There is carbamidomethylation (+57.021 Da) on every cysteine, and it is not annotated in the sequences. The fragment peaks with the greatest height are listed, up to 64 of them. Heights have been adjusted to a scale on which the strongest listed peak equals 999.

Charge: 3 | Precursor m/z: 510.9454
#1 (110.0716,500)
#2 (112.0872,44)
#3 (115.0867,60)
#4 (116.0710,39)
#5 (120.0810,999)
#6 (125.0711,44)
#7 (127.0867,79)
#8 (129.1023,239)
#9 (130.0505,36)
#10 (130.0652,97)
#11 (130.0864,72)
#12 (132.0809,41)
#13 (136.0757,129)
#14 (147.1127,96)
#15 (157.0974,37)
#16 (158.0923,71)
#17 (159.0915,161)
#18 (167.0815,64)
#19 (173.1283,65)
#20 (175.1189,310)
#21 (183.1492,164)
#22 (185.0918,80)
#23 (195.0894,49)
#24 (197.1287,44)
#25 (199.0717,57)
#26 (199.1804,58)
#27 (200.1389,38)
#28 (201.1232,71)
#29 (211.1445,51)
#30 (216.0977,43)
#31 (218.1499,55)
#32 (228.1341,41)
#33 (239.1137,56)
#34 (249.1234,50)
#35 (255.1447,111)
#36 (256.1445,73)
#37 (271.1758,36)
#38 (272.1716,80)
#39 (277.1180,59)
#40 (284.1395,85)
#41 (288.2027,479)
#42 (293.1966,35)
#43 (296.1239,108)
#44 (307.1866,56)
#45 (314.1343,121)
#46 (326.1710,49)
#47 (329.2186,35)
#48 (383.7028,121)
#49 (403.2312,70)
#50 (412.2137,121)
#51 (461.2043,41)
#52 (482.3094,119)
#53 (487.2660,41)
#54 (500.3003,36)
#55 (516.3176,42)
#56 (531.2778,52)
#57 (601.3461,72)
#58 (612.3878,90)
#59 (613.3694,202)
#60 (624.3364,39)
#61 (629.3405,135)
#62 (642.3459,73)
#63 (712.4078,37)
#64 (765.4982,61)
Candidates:
1) KSLPSEFEPIN[Deamidated]LR: 99%
Mods: deamidation on N11; Molecular formula: C69H111N17O22; Calculated mass: 1529.8090 Da; Share of listed intensity explained: 41%; Cleavages seen: 7 of 12; Observed mass: 1529.814 Da; Stretches of unproven order: K1-L3, P4-E6, F7-E8
Fragment matches: 112.0872: R-NH3 immonium, 120.0810: F immonium, 158.0923: y1-NH3, 175.1189: y1, 271.1758: y2-NH3, 288.2027: y2, 296.1239: internal PSE-H2O, 307.1866: y5(2+), 314.1343: internal PSE, 326.1710: internal PIN[Deamidated], 329.2186: b3, 403.2312: y3, 461.2043: internal PSEF, 516.3176: y4, 613.3694: y5, 624.3364: b6-H2O, 642.3459: b6

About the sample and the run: Proteins were subjected to digestion with trypsin. Fragmentation was done with HCD.